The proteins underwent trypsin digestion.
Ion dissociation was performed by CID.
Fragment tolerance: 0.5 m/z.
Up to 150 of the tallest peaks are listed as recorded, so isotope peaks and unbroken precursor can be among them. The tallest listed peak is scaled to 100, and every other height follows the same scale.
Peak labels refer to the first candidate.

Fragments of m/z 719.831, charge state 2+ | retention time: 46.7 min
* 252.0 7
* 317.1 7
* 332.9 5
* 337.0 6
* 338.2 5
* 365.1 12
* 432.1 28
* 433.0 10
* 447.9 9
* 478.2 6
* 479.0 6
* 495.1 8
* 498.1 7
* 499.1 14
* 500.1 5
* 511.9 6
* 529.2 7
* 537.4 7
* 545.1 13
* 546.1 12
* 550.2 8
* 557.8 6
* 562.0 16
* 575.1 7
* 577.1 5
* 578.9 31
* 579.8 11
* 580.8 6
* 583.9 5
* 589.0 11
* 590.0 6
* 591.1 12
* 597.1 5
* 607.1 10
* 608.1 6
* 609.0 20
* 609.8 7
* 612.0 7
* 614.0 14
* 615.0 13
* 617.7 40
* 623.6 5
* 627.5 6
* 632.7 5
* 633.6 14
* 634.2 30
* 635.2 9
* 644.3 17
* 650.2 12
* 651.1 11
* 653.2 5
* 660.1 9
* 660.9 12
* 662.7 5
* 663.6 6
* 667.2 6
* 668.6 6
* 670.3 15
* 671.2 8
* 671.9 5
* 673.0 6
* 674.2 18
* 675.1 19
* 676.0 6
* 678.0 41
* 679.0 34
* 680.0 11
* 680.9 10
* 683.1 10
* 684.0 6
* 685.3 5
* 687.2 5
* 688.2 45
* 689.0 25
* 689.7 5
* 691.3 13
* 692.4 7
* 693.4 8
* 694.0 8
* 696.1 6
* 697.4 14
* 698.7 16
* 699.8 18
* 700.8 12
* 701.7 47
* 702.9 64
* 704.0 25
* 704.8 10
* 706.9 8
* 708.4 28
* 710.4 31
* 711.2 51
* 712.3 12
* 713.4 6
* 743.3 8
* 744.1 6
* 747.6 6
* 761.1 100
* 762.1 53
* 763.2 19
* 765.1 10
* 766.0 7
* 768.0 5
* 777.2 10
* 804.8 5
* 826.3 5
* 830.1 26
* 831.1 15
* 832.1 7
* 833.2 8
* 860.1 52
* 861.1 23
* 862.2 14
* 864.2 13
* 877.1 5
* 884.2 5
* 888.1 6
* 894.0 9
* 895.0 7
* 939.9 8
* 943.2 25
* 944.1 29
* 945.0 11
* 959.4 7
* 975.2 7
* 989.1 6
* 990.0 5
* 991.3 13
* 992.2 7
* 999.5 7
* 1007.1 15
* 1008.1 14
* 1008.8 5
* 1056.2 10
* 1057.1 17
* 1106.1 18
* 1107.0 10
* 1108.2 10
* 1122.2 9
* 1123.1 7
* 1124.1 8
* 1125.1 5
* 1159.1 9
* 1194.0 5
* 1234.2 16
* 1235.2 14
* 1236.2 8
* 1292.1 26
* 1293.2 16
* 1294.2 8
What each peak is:
317.1,y3 +AVK
432.1,y4 +D
545.1,y5 +I
674.2,y6 +E
761.1,y7 +S
860.1,y8 +V
991.3,y9 +M
1234.2,y11 +QD
617.7,y11(2+)
691.3,y12(2+) +M[Oxidation]
332.9,b3 +GM[Oxidation]Q
447.9,b4 +D
578.9,b5 +M
678.0,b6 +V
765.1,b7 +S
1122.2,b10 +EID
562.0,b5-NH3
660.1,b6-H2O
877.1,b8-NH3
989.1,b9-H2O
710.4,p-H2O(2+)
433.0,y4 13C
579.8,b5 13C
762.1,y7 13C
861.1,y8 13C
992.2,y9 13C
1123.1,b10 13C
1235.2,y11 13C
Suggested sequence: GM[Oxidation]QDMVSEIDAVK - 99%
Mods: oxidation on M2; Monoisotopic mass: 1437.6480 Da; Intensity explained: 30%; Measured neutral mass: 1437.647 Da; Stretches of unproven order: A11-K13